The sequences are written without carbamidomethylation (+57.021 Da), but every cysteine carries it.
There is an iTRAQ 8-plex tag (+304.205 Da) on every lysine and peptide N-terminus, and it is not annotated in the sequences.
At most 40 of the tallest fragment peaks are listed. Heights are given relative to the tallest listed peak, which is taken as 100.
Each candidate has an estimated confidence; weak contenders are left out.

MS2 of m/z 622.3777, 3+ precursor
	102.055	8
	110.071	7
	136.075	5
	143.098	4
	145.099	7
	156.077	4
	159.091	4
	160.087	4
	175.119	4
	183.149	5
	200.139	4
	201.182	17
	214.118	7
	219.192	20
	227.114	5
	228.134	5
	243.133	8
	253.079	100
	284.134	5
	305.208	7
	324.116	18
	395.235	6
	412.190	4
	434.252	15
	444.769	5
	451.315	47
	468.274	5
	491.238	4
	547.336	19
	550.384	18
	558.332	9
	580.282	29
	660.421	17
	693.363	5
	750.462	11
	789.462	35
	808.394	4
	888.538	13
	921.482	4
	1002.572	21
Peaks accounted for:
y1 +K	451.315
y2 +V	550.384
y4 +EA	750.462
b1 +E	434.252
b2 +I	547.336
b3 +L	660.421
b4 +E	789.462
b6 +VN	1002.572
E immonium	102.055
whole tag	305.208
Peptide matches:
#1 EILEVNLEAVK 99%
Mods: only the fixed ones
Monoisotopic mass: 1864.1131 Da
Precursor error: -1.0 ppm
Share of listed intensity explained: 38%
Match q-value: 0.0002
Residues the ladder does not order: V5-N6, E8-A9

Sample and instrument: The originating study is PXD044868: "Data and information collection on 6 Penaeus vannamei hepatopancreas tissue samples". The origin of the sample is Penaeus vannamei. Peptides were produced with trypsin as the protease. For these measurements the instrument was Q Exactive HF.